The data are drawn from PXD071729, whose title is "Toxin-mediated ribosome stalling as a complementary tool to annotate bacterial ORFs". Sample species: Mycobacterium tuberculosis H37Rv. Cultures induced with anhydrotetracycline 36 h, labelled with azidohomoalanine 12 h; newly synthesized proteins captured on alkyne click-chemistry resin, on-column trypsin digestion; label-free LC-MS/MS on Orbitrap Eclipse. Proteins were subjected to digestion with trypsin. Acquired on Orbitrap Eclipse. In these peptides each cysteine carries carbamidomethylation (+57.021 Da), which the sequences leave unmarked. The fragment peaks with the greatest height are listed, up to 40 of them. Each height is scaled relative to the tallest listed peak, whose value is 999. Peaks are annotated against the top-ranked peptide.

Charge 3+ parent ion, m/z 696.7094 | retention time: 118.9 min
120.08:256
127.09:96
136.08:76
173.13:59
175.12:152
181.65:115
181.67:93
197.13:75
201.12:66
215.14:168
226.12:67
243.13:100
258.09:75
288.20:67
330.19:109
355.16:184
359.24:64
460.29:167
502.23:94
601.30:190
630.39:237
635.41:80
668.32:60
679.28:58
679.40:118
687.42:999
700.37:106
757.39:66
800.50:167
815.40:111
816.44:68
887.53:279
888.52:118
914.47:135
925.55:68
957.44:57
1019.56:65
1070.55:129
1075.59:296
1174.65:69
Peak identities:
y1 175.12
y2 288.20
y3 359.24
y4 460.29
y6 630.39
y7 687.42
y8 800.50
y9 887.53
y11 1075.59
y12 1174.65
b2 243.13
b7 668.32
b8 815.40
b9 914.47
b11 1070.55
a2 215.14
internal SL-CO 173.13
internal SL 201.12
internal APG 226.12
internal PGAE 355.16
internal PGAEF 502.23
internal PGAEFV 601.30
Imm-F 120.08
Candidates, best first:
1. ELAPGAEFVVGMSLGGLTAIR (0.99)
Modifications: none
Chemical formula: C93H154N24O28S
Theoretical neutral mass: 2087.1085 Da
Protein's organism: Mycobacterium tuberculosis
Stretches of unproven order: E1-L2, A3-E7, G16-L17